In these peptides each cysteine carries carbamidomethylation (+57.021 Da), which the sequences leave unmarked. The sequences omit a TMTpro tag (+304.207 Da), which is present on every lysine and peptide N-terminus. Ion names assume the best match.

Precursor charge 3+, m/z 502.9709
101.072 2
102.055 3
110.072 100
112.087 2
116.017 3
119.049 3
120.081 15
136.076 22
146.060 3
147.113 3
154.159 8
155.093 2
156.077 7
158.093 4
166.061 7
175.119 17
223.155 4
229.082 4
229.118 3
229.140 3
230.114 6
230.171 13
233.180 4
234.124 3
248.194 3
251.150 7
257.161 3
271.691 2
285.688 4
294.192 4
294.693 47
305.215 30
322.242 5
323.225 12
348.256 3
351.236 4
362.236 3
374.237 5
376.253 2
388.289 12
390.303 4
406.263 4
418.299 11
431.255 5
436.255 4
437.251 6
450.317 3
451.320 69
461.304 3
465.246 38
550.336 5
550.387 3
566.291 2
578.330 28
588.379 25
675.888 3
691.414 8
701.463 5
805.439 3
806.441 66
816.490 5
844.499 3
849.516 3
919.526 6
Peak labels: 110.07 -> immonium H; 451.32 -> y1; 806.44 -> b4; 294.69 -> y2^2+; 465.25 -> b1; 305.22 -> tag ion; 578.33 -> b2; 588.38 -> y2; 691.41 -> b3; 251.15 -> internal IH; 919.53 -> b5; 437.25 -> a1; 550.34 -> a2; 816.49 -> y4; 701.46 -> y3; 351.24 -> y3^2+; 223.16 -> internal IH-CO; 229.12 -> internal LD
Likeliest peptide: CLLDIHK 0.99
Formula: C55[13C]14H117N13[15N]4O17S; Calculated mass: 1505.8885 Da; Explained intensity: 65%; Bonds covered: 6 of 6; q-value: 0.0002; From protein: Protein SHQ1 homolog (SHQ1, Q6PI26); Location: 361-367; Protein's organism: Homo sapiens; Neutral mass: 1505.891 Da

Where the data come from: Conditions of this sample: organism: Homo sapiens; influenza A virus; strain: A549; material: cells; fraction: F14. Protease for the digest: trypsin. Ions fragmented via HCD.